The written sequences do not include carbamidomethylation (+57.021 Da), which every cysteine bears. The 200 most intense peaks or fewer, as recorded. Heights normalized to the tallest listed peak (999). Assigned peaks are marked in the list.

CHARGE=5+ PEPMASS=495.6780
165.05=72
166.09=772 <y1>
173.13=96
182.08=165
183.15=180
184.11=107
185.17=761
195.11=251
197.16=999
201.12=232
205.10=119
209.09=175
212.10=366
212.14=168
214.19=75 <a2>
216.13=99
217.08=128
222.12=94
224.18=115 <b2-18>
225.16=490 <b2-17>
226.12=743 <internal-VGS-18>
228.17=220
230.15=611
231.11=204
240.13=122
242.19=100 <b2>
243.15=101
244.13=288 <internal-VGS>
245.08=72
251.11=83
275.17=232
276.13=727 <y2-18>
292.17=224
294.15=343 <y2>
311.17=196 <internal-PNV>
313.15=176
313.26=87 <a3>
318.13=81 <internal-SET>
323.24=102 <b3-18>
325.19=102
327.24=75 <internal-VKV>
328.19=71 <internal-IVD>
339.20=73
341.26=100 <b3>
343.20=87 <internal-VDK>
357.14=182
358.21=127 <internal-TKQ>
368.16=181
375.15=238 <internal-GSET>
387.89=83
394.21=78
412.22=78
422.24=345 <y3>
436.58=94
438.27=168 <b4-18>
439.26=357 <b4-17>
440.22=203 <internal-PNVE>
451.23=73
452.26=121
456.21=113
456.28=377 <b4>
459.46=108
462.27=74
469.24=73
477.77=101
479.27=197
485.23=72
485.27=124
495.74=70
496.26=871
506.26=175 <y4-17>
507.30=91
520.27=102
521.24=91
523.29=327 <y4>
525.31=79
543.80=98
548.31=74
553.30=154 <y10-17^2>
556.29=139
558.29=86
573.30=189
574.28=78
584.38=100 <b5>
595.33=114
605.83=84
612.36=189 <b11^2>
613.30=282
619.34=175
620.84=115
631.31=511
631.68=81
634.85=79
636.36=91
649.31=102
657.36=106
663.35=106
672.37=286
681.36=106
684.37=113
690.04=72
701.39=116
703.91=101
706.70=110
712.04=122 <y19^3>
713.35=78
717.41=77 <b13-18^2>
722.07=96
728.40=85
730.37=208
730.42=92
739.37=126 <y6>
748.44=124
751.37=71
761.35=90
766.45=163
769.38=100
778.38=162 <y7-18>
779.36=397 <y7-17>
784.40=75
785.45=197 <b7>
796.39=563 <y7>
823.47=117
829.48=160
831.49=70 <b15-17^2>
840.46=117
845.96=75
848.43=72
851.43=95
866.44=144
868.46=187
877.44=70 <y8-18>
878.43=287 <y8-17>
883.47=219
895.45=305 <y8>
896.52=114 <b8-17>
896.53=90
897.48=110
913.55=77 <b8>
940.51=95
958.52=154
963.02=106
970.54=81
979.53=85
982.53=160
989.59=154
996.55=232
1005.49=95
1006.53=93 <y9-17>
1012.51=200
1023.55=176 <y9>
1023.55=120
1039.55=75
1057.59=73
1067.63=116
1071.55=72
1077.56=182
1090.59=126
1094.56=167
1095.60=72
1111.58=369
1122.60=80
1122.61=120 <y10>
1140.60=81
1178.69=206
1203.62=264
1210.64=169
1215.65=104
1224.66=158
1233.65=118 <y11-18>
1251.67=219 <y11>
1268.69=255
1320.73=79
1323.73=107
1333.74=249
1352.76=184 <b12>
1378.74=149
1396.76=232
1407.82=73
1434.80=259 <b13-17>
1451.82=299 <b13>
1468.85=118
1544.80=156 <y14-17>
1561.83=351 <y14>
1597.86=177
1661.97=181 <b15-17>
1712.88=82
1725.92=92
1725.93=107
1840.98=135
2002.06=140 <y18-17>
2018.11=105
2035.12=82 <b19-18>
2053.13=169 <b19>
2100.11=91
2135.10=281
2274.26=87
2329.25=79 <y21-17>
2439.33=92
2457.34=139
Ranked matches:
1) KIVDKSNKPNVEVKVGSETKQF (prob. 99%)
Precursor error: -0.2 ppm
Intensity explained: 36%
Bond coverage: 16 of 21
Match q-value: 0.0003
Source protein: Endoplasmic reticulum chaperone BiP homolog (hsp-4, P20163)
Location: 121-142
Taxon: Caenorhabditis elegans
Residues the ladder does not order: K1-I2, S6-N7, P9-V11, S17-E18

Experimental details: The biological material was derived from Caenorhabditis elegans. Sample details: strain: syp-4::ha(ie29); gfp::cosa-1(meIs8); genotype: HA-tagged SYP-4, GFP-tagged COSA-1; material: meiotic nuclei from germline; time: young adult (48 hours after L1); medium: peptone-enriched nematode growth medium with E. coli OP50; treatment: bait: anti-HA antibody (SYP-4::HA); extract: anti-HA immunoprecipitation, in-gel digestion. The proteins had been digested by chymotrypsin.